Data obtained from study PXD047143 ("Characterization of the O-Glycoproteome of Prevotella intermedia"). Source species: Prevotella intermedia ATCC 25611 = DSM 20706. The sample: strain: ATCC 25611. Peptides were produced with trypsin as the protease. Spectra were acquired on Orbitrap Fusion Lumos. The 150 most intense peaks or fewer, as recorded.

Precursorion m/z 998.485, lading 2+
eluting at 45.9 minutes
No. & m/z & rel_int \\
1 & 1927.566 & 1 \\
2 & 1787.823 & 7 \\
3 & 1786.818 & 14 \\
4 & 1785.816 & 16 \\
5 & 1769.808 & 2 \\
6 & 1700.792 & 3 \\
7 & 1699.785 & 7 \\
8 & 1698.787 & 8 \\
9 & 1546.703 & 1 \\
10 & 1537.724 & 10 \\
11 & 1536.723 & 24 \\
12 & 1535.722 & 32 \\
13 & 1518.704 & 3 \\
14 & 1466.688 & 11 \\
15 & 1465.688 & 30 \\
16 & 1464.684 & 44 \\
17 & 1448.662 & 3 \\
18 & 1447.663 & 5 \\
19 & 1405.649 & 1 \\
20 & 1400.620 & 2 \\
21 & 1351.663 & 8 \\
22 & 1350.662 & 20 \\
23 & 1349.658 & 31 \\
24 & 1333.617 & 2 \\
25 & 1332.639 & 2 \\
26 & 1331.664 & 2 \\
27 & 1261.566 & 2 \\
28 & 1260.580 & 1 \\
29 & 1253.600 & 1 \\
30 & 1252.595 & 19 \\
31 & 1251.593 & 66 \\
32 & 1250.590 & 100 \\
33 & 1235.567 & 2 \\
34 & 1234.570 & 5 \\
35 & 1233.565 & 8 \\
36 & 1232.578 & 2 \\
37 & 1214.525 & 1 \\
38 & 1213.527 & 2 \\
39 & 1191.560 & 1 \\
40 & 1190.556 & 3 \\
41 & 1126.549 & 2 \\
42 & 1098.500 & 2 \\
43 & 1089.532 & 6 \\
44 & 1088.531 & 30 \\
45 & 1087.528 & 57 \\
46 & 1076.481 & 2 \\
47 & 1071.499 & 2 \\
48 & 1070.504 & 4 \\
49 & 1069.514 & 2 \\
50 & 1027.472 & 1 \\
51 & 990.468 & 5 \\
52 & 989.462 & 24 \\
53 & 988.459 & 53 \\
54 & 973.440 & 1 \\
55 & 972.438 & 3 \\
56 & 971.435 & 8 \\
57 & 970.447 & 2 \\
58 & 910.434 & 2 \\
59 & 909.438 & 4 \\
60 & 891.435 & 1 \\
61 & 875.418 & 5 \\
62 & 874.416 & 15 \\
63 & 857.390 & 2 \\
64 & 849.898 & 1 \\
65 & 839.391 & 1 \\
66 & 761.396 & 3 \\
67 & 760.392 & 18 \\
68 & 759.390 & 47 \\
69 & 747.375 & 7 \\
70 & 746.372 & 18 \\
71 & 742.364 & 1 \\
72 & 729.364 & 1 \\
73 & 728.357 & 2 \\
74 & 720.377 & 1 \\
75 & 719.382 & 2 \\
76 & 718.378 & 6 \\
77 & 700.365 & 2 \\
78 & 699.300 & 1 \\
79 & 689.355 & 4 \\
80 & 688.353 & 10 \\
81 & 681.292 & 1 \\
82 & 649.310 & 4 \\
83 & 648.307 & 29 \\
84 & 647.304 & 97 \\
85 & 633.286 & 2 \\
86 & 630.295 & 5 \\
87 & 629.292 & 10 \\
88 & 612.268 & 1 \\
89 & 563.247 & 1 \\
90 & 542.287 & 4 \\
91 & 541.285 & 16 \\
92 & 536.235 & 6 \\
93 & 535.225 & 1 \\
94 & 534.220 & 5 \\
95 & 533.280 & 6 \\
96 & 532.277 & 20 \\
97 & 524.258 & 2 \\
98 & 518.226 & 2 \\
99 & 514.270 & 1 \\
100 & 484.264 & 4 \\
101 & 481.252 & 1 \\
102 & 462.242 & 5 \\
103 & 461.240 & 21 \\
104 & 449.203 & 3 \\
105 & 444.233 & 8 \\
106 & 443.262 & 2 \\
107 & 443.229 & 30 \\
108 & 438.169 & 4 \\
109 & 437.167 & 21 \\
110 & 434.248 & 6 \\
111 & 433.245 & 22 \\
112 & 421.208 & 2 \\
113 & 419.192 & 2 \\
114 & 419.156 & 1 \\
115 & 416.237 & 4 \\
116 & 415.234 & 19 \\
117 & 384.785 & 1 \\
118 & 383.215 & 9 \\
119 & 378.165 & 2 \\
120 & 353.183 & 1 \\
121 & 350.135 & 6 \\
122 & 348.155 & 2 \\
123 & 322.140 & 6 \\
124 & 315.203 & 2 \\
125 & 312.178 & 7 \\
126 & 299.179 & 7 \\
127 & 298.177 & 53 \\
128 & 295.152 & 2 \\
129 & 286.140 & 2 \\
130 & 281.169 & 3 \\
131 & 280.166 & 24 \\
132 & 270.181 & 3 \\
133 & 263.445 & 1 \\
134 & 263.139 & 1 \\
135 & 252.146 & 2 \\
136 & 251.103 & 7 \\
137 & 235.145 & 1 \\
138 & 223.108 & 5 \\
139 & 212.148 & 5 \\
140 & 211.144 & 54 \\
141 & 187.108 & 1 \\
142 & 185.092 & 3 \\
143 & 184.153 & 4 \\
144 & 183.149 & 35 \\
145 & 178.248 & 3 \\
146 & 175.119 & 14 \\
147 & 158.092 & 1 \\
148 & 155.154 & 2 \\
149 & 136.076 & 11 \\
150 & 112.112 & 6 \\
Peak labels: 175.119: y1, 312.178: y2, 383.215: y3, 484.264: y4, 541.285: y5, 688.353: y6, 759.390: y7, 874.416: y8, 988.459: y9, 1087.528: y10, 1250.590: y11, 1349.658: y12, 1464.684: y13, 1535.722: y14, 1698.787: y15, 849.898: y15++, 1785.816: y16, 211.144: b2, 298.177: b3, 461.240: b4, 532.277: b5, 647.304: b6, 746.372: b7, 909.438: b8, 158.092: y1-NH3, 295.152: y2-NH3, 524.258: y5-NH3, 742.364: y7-NH3, 857.390: y8-NH3, 970.447: y9-H2O, 971.435: y9-NH3, 1069.514: y10-H2O, 1070.504: y10-NH3, 1232.578: y11-H2O, 1233.565: y11-NH3, 1332.639: y12-NH3, 1447.663: y13-NH3, 1518.704: y14-NH3, 280.166: b3-H2O, 443.229: b4-H2O, 514.270: b5-H2O, 629.292: b6-H2O, 728.357: b7-H2O, 112.112: a1, 183.149: a2, 270.181: a3, 433.245: a4, 718.378: a7, 223.108: internal SY-CO, 235.145: internal VY-CO, 251.103: internal SY, 263.139: internal VY, 286.140: internal ADV, 322.140: internal ASY, 350.135: internal YAD, 378.165: internal DVY, 437.167: internal SYAD, 449.203: internal YADV, 136.076: imm(Y), 184.153: a2 M+1, 212.148: b2 M+1, 281.169: b3-H2O M+1, 299.179: b3 M+1, 434.248: a4 M+1, 438.169: internal SYAD M+1, 444.233: b4-H2O M+1, 462.242: b4 M+1, 533.280: b5 M+1, 542.287: y5 M+1, 630.295: b6-H2O M+1, 648.307: b6 M+1, 649.310: b6 M+2, 689.355: y6 M+1, 719.382: a7 M+1, 729.364: b7-H2O M+1, 747.375: b7 M+1, 760.392: y7 M+1, 761.396: y7 M+2, 875.418: y8 M+1, 910.434: b8 M+1, 972.438: y9-NH3 M+1, 973.440: y9-NH3 M+2, 989.462: y9 M+1, 990.468: y9 M+2, 1071.499: y10-NH3 M+1, 1088.531: y10 M+1, 1089.532: y10 M+2, 1234.570: y11-NH3 M+1, 1235.567: y11-NH3 M+2, 1251.593: y11 M+1, 1252.595: y11 M+2, 1253.600: y11 M+3, 1350.662: y12 M+1, 1351.663: y12 M+2, 1448.662: y13-NH3 M+1, 1465.688: y13 M+1, 1466.688: y13 M+2, 1536.723: y14 M+1, 1537.724: y14 M+2, 1699.785: y15 M+1, 1700.792: y15 M+2, 1786.818: y16 M+1, 1787.823: y16 M+2
Interpretation: [+26.0157]-LASYADVYVNDAFGTAHR (probable, 90%)
Matched intensity: 93%; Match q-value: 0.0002; From protein: Phosphoglycerate kinase (pgk, A0A2D3L615); Observed mass: 1994.955 Da; Order not fixed by the main ion series: L1-A2